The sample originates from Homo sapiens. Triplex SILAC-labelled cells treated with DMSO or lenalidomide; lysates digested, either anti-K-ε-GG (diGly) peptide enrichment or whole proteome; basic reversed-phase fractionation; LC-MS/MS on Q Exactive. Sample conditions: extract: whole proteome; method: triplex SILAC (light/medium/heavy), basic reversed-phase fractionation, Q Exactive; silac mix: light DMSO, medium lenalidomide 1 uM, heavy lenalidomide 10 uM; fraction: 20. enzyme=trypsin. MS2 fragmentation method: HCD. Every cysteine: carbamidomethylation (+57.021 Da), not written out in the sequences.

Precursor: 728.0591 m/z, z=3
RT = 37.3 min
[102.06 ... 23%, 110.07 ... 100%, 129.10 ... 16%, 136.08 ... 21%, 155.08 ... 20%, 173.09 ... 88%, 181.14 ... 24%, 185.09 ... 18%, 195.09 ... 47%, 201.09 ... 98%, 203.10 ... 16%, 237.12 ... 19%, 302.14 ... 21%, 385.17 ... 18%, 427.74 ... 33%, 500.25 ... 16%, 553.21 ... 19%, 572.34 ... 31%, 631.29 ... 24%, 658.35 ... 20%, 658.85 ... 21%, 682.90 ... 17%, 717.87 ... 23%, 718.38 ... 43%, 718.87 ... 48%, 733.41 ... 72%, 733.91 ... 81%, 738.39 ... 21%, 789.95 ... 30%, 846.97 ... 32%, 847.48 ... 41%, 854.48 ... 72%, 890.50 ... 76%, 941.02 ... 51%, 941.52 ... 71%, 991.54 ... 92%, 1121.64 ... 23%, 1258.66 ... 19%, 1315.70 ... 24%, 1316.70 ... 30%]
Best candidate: AETTSNITSRPAVPANPQTVK, near certain
Modifications: none
Chemical formula: C92H156N28O33
Calculated monoisotopic mass: 2181.1390 Da
Error: +7.6 ppm
Organism: Homo sapiens
Observed mass: 2181.155 Da
Order not fixed by the main ion series: A1-E2, T8-R10, P11-V13, P14-N16, P17-K21
Fragment annotation: 102.06 [imm E], 129.10 [y1-H2O], 173.09 [a2], 185.09 [int TT-H2O], 201.09 [b2], 203.10 [int TT], 302.14 [b3], 385.17 [b4-H2O], 427.74 [y8++], 572.34 [y5], 733.41 [y14++], 733.91 [y14++ iso1], 789.95 [y15++], 846.97 [y16++], 847.48 [y16++ iso1], 854.48 [y8], 890.50 [y17++], 941.02 [y18++], 941.52 [y18++ iso1], 991.54 [y19++], 1121.64 [y11]